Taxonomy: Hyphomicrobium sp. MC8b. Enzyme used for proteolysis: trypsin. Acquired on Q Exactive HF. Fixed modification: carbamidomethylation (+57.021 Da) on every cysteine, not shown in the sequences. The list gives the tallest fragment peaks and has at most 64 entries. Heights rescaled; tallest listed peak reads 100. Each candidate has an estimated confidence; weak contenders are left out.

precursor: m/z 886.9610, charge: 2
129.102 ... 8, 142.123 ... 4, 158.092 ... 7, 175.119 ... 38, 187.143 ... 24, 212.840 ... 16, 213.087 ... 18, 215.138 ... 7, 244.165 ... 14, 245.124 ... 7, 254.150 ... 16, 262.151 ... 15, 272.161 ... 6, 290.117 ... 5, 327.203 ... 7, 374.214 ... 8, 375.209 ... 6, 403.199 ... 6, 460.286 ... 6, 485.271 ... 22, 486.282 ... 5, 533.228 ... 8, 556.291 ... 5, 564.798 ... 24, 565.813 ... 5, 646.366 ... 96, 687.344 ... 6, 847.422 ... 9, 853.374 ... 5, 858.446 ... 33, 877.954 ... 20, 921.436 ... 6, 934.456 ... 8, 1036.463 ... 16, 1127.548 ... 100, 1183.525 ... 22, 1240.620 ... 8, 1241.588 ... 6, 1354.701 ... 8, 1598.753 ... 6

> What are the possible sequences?
#1 ITGMIENRPDWVVSR - almost certain, 99%

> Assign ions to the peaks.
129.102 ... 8 ?, 142.123 ... 4 ?, 158.092 ... 7 y1-NH3, 175.119 ... 38 y1, 187.143 ... 24 a2, 212.840 ... 16 ?, 213.087 ... 18 PD internal, 215.138 ... 7 b2, 244.165 ... 14 a3, 245.124 ... 7 y2-NH3, 254.150 ... 16 b3-H2O, 262.151 ... 15 y2, 272.161 ... 6 b3, 290.117 ... 5 TGM internal, 327.203 ... 7 ?, 374.214 ... 8 ?, 375.209 ... 6 ?, 403.199 ... 6 b4, 460.286 ... 6 y4, 485.271 ... 22 ?, 486.282 ... 5 ?, 533.228 ... 8 ?, 556.291 ... 5 y9-NH3++, 564.798 ... 24 y9++, 565.813 ... 5 ?, 646.366 ... 96 y5, 687.344 ... 6 ?, 847.422 ... 9 ?, 853.374 ... 5 ?, 858.446 ... 33 y7, 877.954 ... 20 prec-H2O++, 921.436 ... 6 ?, 934.456 ... 8 ?, 1036.463 ... 16 ?, 1127.548 ... 100 b10, 1183.525 ... 22 ?, 1240.620 ... 8 ?, 1241.588 ... 6 ?, 1354.701 ... 8 ?, 1598.753 ... 6 ?

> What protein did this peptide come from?
Isoleucine--tRNA ligase (ileS, N0BEV1, Hyphomicrobium denitrificans), residues 573 to 587.

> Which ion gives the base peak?
m/z 1127.548 is identified as b10, representing the first 10 residues (ITGMIENRPD), charge 1+.

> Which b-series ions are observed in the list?
b2, b3, b4 and b10.